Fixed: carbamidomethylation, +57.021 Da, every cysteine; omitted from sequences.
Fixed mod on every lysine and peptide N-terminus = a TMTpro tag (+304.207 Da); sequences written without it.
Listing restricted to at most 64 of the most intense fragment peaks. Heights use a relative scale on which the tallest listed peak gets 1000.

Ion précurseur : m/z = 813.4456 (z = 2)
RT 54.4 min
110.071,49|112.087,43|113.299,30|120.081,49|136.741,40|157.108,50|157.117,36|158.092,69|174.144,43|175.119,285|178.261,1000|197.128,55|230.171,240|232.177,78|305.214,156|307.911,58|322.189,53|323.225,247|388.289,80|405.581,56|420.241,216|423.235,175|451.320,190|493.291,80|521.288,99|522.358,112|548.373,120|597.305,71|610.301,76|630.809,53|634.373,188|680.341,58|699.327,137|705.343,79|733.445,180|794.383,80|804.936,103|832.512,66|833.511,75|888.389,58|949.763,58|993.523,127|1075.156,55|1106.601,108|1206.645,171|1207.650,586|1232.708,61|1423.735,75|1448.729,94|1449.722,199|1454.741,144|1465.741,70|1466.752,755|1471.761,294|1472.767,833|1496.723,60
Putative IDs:
#1 DTIVVNAGETFR	99%
Modifications: only the fixed ones | Elemental formula: C65[13C]7H117N17[15N]2O23 | Calculated monoisotopic mass: 1624.8745 Da | Error: +1.3 ppm | Share of listed intensity explained: 25% | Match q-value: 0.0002 | From protein: Titin (Ttn, A2ASS6) | Residues: 25422-25433
Assigned peaks:
175.119 y1
322.189 y2
423.235 y3
680.341 y6
794.383 y7
1206.645 y11
420.241 b1
521.288 b2
634.373 b3
733.445 b4
832.512 b5
157.108 y1-H2O
158.092 y1-NH3
493.291 a2
804.936 parent-NH3 2+
112.087 immonium R-NH3
120.081 immonium F
305.214 intact tag

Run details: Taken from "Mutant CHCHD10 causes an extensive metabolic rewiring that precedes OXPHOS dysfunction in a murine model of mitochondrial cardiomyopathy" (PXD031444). Species: Mus musculus. The proteins were cleaved with trypsin. Which instrument and fragmentation? Orbitrap Fusion Lumos and HCD.